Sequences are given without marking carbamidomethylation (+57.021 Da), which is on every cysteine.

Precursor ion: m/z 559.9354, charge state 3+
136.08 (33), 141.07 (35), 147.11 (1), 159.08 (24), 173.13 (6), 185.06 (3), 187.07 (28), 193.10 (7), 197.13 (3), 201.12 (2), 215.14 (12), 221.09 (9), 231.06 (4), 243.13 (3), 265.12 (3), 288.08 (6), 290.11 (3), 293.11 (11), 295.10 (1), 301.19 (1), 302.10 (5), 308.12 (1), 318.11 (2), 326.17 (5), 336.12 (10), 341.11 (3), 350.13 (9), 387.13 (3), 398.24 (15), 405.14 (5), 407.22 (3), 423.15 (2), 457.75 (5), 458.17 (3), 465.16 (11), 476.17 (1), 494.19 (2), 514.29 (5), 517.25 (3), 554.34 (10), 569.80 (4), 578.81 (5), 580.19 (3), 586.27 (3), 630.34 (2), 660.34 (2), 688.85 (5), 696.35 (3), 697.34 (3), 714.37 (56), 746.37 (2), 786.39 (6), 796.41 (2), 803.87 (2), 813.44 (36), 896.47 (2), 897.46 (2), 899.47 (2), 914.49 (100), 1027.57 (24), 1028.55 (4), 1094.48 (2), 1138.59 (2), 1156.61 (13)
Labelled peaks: 147.11: y1 +K; 301.19: y3 +PG; 398.24: y4 +P; 554.34: y5 +R; 714.37: y6 +C; 813.44: y7 +V; 407.22: y7++; 914.49: y8 +T; 457.75: y8++; 1027.57: y9 +I; 514.29: y9++; 1156.61: y10 +E; 578.81: y10++; 660.34: y11++ +Y; 688.85: y12++ +G; 746.37: y13++ +D; 803.87: y14++ +D; 187.07: b2 +AD; 302.10: b3 +D; 697.34: y6-NH3; 796.41: y7-NH3; 896.47: y8-H2O; 897.46: y8-NH3; 569.80: y10-H2O++; 341.11: b4-H2O; 159.08: a2; 173.13: int(TV-CO); 193.10: int(GY-CO); 197.13: int(IT-H2O); 201.12: int(TV); 215.14: int(IT); 221.09: int(GY); 231.06: int(DD); 243.13: int(EI); 265.12: int(YE-CO); 288.08: int(DDG); 293.11: int(YE); 336.12: int(DGY); 350.13: int(GYE); 465.16: int(DGYE); 517.25: int(TVCR); 136.08: Y immonium
ID: ADDGYEITVCRPPGK
Confidence: 99%
Alternatives: none in contention
Modified residues: only the fixed ones
Precursor mass error: +0.9 ppm
Matched intensity: 84%
Cleavages seen: 13 of 14
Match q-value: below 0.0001
Source protein: Collagen-like protein Mcl1 (SMACR_06572, A0A8S8ZZG9)
Precursor neutral mass: 1676.784 Da
Order not shown by the fragments: P13-G14

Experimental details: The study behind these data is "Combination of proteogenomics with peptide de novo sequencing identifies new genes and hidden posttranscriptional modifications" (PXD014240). The sample under study is from Sordaria macrospora. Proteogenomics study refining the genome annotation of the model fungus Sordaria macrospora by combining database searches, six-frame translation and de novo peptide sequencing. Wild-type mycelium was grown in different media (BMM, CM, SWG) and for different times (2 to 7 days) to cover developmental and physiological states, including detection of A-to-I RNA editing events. Proteins were digested with trypsin.